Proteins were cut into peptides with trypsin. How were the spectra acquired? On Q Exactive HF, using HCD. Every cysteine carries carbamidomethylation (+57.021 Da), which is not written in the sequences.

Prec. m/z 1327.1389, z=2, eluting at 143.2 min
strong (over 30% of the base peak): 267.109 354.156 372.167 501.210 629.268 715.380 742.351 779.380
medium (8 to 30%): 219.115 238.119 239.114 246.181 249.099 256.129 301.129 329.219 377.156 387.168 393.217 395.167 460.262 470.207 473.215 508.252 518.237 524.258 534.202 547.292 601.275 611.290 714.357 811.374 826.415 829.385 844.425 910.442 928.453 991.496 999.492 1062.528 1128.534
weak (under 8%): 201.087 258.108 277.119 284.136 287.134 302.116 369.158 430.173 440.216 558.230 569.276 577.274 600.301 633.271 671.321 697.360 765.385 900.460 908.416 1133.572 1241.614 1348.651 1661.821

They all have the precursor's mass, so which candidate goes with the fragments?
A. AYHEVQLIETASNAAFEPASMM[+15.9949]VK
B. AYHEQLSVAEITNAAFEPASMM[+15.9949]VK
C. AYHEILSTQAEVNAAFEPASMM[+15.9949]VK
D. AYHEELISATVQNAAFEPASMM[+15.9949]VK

AYHEQLSVAEITNAAFEPASMM[+15.9949]VK, choice B. b and y ions matched in the spectrum: 8 for A, 15 for B, 8 for C and 8 for D.

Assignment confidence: 0.98
Peak identities: b(3)+ (372.167), y(7)-CH4SO+ (715.380), b(5)+ (629.268), b(4)+ (501.210), internal-HE (267.109), b(3)-H2O+ (354.156), y(7)+ (779.380), b(6)+ (742.351), b(7)-H2O+ (811.374), internal-HEQ (395.167), internal-PAS (256.129), b(8)-H2O+ (910.442), internal-HEQ-H2O (377.156), y(3)+ (393.217), y(5)-CH4SO+ (547.292), y(3)-CH4SO+ (329.219), b(10)+ (1128.534), b(7)+ (829.385), internal-HE-H2O (249.099), b(9)+ (999.492), y(5)+ (611.290), a(6)+ (714.357), y(4)-CH4SO+ (460.262), a(4)+ (473.215), internal-YH (301.129), y(10)-CH4SO+ (1062.528), internal-AF (219.115), y(2)+ (246.181), a(5)+ (601.275), b(8)+ (928.453), y(8)-CH4SO+ (844.425), internal-PASMM[+15.9949] (534.202), internal-HEQL (508.252), internal-HE-CO (239.114), internal-PAS-H2O (238.119), internal-PASM (387.168), y(4)+ (524.258), y(9)-CH4SO+ (991.496), internal-YHE (430.173), b(11)+ (1241.614), y(16)-CH4SO+ (1661.821), y(13)-CH4SO+ (1348.651), y(11)-CH4SO+ (1133.572), internal-TNA (287.134), internal-FE (277.119), internal-EQ (258.108), internal-AE (201.087), y(8)+ (908.416), internal-PASMM[+15.9949]V (633.271), a(8)+ (900.460), internal-YHEQ (558.230)